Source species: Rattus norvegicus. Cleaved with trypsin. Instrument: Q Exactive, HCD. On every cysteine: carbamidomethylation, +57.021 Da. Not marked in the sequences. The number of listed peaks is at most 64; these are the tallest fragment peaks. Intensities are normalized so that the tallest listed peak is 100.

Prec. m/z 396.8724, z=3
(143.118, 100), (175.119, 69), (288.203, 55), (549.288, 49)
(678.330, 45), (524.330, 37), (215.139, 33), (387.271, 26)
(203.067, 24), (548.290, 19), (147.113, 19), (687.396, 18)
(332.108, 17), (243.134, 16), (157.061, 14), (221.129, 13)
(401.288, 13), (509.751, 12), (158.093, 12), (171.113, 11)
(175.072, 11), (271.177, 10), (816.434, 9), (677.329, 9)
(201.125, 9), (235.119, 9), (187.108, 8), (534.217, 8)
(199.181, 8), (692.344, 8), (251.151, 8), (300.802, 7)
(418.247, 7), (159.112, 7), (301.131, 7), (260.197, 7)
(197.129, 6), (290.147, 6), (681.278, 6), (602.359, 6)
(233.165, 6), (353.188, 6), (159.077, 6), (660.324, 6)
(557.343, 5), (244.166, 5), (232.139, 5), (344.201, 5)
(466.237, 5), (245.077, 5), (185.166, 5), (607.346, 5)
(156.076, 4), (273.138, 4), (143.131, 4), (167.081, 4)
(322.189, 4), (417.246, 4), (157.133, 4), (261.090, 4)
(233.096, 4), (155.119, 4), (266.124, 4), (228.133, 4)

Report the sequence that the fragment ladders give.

For the precursor at m/z 396.8724 in charge state 3+, the neutral mass is 1187.595 Da.

The y ladder begins at 19.018 (water plus a proton) and is read from the C-terminus:
y1 175.119: +156.101 = R
y2 288.203: +113.084 = L/I
y3 387.271: +99.068 = V
y4 524.330: +137.059 = H
y5 687.396: +163.066 = Y
y6 816.434: +129.038 = E
Gap between the last y ion and the whole peptide (MH+): 372.17 = a mass that would fit W + W

Partial sequence: [372.17]EYHVLR. L stands for leucine or isoleucine, which have the same mass.

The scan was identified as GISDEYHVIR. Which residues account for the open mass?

372.17 = GISD (calculated 372.164)
Whole peptide: calculated 1187.593 Da, measured 1187.595.

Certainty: very strong, 99%
Ions assigned:
a2	143.118
y1-NH3	158.093
b2	171.113
SD-CO internal	175.072
y1	175.119
IS internal	201.125
SD internal	203.067
DE internal	245.077
y2-NH3	271.177
y2	288.203
YH internal	301.131
SDE internal	332.108
y5²⁺	344.201
y3	387.271
y7²⁺	466.237
y8²⁺	509.751
y4	524.330
y5	687.396
y6	816.434